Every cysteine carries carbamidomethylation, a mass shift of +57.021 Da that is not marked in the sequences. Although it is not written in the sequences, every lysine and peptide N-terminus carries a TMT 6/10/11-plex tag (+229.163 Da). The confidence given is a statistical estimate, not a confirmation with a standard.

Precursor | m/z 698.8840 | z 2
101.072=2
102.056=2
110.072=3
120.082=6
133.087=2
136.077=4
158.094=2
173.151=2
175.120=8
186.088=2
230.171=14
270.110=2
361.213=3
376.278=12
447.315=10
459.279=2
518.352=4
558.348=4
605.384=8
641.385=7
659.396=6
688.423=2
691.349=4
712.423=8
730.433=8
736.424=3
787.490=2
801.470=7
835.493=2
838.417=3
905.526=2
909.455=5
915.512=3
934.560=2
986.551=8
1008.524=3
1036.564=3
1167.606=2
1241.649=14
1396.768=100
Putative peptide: MMAQFAVLTR [probable, 90%]
PTMs: only the fixed ones | Calculated mass: 1395.7570 Da | Matched intensity: 55% | Cleavages seen: 7 of 9 | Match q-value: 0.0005 | Order not shown by the fragments: A3-Q4, L8-T9
Explained peaks:
ion	m/z
y1 +R	175.120
y8	905.526
y9 +M	1036.564
b1 +M	361.213
b4 +MAQ	691.349
b5 +F	838.417
b6 +A	909.455
b7 +V	1008.524
y1-NH3	158.094
y6-H2O	688.423
precursor	1396.768
immonium Q	101.072
immonium F	120.082
intact tag	230.171

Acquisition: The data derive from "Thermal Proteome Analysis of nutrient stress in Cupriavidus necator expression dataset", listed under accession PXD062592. The sample derives from Cupriavidus necator H16. Sample conditions: strain: H16; material: cells. Enzyme: trypsin. Recorded on Q Exactive. Fragment peaks have been charge-reduced to 1+ wherever their charge could be determined.